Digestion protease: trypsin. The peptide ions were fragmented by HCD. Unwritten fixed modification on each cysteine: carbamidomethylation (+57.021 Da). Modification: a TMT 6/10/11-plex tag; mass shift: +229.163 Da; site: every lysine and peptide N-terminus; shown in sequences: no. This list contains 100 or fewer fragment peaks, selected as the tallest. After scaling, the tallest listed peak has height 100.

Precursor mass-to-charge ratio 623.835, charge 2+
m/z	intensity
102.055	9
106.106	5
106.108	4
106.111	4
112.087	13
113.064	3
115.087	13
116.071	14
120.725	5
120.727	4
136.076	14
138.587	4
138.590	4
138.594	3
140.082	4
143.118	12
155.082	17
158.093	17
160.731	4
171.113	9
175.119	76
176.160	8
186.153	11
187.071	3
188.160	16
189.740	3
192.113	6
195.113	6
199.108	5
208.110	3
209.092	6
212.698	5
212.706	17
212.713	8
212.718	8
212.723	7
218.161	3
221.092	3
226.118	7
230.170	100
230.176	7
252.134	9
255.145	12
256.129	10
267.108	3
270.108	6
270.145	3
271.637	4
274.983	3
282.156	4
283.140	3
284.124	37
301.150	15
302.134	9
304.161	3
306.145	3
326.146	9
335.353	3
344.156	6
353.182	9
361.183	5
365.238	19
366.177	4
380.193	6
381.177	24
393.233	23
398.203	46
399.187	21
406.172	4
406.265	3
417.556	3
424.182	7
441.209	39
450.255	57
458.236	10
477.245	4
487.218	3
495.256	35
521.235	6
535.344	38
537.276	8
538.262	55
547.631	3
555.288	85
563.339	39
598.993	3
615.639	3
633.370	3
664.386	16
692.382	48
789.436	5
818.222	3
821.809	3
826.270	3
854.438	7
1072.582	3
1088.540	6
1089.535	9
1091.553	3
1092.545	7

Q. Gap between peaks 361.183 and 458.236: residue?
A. The separation is 97.053, consistent with proline (P) at residue mass 97.053.

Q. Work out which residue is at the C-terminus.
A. It is arginine (R).

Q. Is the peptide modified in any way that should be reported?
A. No modifications to list.

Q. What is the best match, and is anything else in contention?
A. YGLEPPGER
Confidence: 0.99

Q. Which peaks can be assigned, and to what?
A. 175.119 -> y1+ | 304.161 -> y2+ | 361.183 -> y3+ | 458.236 -> y4+ | 555.288 -> y5+ | 854.438 -> y8+ | 393.233 -> b1+ | 450.255 -> b2+ | 563.339 -> b3+ | 692.382 -> b4+ | 789.436 -> b5+ | 158.093 -> y1-NH3+ | 344.156 -> y3-NH3+ | 441.209 -> y4-NH3+ | 537.276 -> y5-H2O+ | 538.262 -> y5-NH3+ | 365.238 -> a1+ | 535.344 -> a3+ | 664.386 -> a4+ | 143.118 -> int GL-CO | 155.082 -> int PG | 171.113 -> int GL | 187.071 -> int GE | 195.113 -> int PP | 252.134 -> int PPG | 284.124 -> int PGE | 381.177 -> int EPPG | 102.055 -> E immonium | 112.087 -> R-NH3 immonium | 136.076 -> Y immonium | 230.170 -> tag ion

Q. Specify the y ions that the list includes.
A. y1, y2, y3, y4, y5 and y8.